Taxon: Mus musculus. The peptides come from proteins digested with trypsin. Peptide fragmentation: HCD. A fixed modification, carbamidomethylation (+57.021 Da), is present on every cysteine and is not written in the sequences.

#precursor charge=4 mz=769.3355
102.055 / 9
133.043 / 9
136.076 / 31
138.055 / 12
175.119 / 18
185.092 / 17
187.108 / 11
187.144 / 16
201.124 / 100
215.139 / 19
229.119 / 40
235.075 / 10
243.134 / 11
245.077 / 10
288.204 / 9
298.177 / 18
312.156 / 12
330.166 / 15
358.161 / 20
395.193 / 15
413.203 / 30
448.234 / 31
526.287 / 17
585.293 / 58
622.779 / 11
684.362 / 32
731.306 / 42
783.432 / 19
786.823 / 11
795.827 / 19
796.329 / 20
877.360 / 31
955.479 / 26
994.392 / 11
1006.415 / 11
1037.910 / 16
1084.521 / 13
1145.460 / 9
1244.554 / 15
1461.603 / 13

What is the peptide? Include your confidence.
DLTTLLEDVSSM(ox)YEGCCEGDVVHCIR
Confidence: confident
Could also be: -

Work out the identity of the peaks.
[(102.06, "imm(E)"), (133.04, "imm(C(cam))"), (136.08, "imm(Y)"), (175.12, "y1"), (187.11, "internal VS"), (187.14, "internal LT-28"), (201.12, "a2"), (215.14, "internal LT"), (229.12, "b2"), (235.08, "internal SM(ox)"), (243.13, "internal LE"), (245.08, "internal ED"), (288.20, "y2"), (312.16, "b3-18"), (330.17, "b3"), (358.16, "internal LED"), (413.20, "b4-18"), (448.23, "y3"), (526.29, "b5-18"), (585.29, "y4"), (622.78, "y10^2"), (684.36, "y5"), (731.31, "y12^2"), (783.43, "y6"), (786.82, "y13-18^2"), (795.83, "y13^2"), (796.33, "y13^2 isotope"), (877.36, "y14^2"), (955.48, "y8"), (994.39, "y16^2"), (1037.91, "y17^2"), (1084.52, "y9"), (1244.55, "y10"), (1461.60, "y12")]

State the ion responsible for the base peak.
m/z 201.124, ion a2, the first 2 residues (DL), charge 1+, minus CO.

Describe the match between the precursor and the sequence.
Theoretical m/z 769.3357; mass error -0.3 ppm.

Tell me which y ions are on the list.
y1, y2, y3, y4, y5, y6, y8, y9, y10, y12, y13, y14, y16 and y17.

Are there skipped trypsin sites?
None.